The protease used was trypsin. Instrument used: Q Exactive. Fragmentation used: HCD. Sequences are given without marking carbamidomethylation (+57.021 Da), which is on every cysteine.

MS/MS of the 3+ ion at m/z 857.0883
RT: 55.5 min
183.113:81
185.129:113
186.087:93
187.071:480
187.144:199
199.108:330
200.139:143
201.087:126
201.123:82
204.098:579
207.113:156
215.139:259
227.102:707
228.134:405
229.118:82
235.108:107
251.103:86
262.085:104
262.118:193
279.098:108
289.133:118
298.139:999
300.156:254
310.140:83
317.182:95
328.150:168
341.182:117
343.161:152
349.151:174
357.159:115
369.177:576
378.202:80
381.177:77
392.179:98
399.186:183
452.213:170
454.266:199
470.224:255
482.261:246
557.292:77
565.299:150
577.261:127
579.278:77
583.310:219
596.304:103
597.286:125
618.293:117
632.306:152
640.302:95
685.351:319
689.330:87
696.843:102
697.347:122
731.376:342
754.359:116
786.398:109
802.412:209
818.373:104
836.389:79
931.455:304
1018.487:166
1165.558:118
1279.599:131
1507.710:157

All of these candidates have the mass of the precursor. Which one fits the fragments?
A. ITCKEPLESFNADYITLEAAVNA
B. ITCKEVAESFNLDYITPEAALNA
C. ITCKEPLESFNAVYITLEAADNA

B. Count the b and y ions that match: 3 for A, 16 for B and 3 for C.

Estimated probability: 99%
Explained peaks: int. PEA 298.139 | y_2 204.098 | int. PEAA 369.177 | y_2-NH3 187.071 | b_6 731.376 | y_7 685.351 | b_8 931.455 | b_2 215.139 | y_3-NH3 300.156 | int. PEAAL 482.261 | b_7 802.412 | a_2 187.144 | int. TPEA 399.186 | int. SFN 349.151 | int. TPE 328.150 | b_9 1018.487 | b_13 1507.710 | int. NLD 343.161 | b_5 632.306 | b_11 1279.599 | b_12^2 13C 697.347 | b_10 1165.558 | b_13^2 754.359 | b_3-H2O 357.159 | y_8 786.398 | int. PEAALN 596.304 | b_12^2 696.843 | int. LDY 392.179 | b_11^2 640.302 | y_3 317.182 | y_2-H2O 186.087 | int. TPE-H2O 310.140 | int. YIT 378.202